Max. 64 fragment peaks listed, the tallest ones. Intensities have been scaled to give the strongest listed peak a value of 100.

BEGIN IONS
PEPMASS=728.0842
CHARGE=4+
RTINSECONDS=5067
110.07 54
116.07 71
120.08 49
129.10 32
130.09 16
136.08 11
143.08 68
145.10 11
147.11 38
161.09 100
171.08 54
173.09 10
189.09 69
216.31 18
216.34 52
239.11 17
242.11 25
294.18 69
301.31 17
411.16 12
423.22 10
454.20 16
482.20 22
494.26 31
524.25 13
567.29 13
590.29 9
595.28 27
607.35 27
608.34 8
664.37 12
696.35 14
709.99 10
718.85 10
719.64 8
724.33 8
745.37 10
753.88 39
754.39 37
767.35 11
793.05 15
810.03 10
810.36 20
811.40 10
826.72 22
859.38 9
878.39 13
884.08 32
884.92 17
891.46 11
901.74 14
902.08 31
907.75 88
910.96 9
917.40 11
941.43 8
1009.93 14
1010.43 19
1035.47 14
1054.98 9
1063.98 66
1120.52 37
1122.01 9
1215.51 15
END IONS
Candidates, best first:
1. STAGDTHLGGEDFDN(+0.98)RMVNHFIAEFK, likely, 65%
2. STAGDTHLGGEDFDNRMVN(+0.98)HFIAEFK, unlikely, 30%
Localization is not certain.
Protein's organism: Mus musculus
Fragment assignments (top candidate):
m/z 147.11: y1
m/z 294.18: y2
m/z 423.22: y3
m/z 494.26: y4
m/z 607.35: y5
m/z 891.46: y7
m/z 696.35: y11++
m/z 753.88: y12++
m/z 811.40: y13++
m/z 884.92: y14++
m/z 590.29: y14+++
m/z 1035.47: y17++
m/z 1063.98: y18++
m/z 1120.52: y19++
m/z 793.05: y20+++
m/z 826.72: y21+++
m/z 884.08: y23+++
m/z 907.75: y24+++
m/z 941.43: y25+++
m/z 189.09: b2
m/z 1009.93: b19++
m/z 129.10: y1-H2O
m/z 130.09: y1-NH3
m/z 745.37: y12-NH3++
m/z 1054.98: y18-H2O++
m/z 171.08: b2-H2O
m/z 242.11: b3-H2O
m/z 161.09: a2
m/z 145.10: int TA-CO
m/z 173.09: int TA
m/z 239.11: int TH
m/z 411.16: int GDTH
m/z 110.07: immonium H
m/z 120.08: immonium F
m/z 1010.43: b19++ isotope

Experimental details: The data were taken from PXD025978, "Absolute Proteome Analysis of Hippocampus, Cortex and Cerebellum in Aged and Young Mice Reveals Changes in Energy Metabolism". Sample species: Mus musculus. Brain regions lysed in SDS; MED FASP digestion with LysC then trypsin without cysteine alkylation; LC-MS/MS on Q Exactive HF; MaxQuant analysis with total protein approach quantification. Sample details: strain: C57BL/10J; extract: SDS lysate, MED FASP LysC and trypsin digest. The peptides come from proteins digested with trypsin. Instrument and fragmentation method: Q Exactive HF, HCD.